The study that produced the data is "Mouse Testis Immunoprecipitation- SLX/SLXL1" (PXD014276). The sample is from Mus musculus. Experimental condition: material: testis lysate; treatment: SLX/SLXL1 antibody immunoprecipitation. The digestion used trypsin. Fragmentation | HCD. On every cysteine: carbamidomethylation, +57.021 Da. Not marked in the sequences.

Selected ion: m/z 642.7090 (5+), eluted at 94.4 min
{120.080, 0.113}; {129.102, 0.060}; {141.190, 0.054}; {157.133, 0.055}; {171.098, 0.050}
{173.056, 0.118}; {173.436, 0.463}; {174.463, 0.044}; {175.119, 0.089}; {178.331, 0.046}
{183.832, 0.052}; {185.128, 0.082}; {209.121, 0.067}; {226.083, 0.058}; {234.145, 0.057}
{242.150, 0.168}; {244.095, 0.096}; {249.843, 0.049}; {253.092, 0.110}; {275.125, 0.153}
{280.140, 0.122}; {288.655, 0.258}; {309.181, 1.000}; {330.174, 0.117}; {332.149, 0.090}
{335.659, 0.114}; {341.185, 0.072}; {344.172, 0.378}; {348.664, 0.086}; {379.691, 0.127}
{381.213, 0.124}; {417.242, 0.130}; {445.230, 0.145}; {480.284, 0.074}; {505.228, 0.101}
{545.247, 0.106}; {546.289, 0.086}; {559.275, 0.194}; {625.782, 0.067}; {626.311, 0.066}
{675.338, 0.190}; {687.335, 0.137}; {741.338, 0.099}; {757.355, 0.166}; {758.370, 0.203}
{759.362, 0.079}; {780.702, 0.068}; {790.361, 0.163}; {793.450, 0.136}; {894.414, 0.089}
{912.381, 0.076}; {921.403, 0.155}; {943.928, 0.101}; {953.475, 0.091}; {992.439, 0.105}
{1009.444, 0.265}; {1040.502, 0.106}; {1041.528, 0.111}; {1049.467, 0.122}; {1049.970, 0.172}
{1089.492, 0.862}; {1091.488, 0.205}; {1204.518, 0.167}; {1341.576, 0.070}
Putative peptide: HHGINQALGALPDKGDLMHDPAMDEELER
Estimated confidence: high, 99%
Modified residues: none; Elemental formula: C135H213N41O46S2; Monoisotopic mass: 3208.5030 Da; Precursor error: +1.8 ppm; Share of listed intensity explained: 51%; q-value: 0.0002; Species: Mus musculus
Annotation:
- 157.133: internal-AL-CO
- 173.056: internal-GD
- 175.119: y1
- 185.128: internal-AL
- 242.150: internal-ALG
- 253.092: internal-HD
- 275.125: b2
- 280.140: b5^2+
- 332.149: b3
- 335.659: b6-NH3^2+
- 341.185: internal-PDK
- 344.172: b6^2+
- 379.691: b7^2+
- 417.242: y3
- 445.230: b4
- 545.247: y9^2+
- 546.289: y4
- 559.275: b5
- 675.338: y5
- 687.335: b6
- 741.338: b7-NH3
- 758.370: b7
- 790.361: y6
- 921.403: y7
- 992.439: y8
- 1049.467: y18^2+
- 1049.970: y18^2+ isotope
- 1089.492: y9
- 1204.518: y10
- 1341.576: y11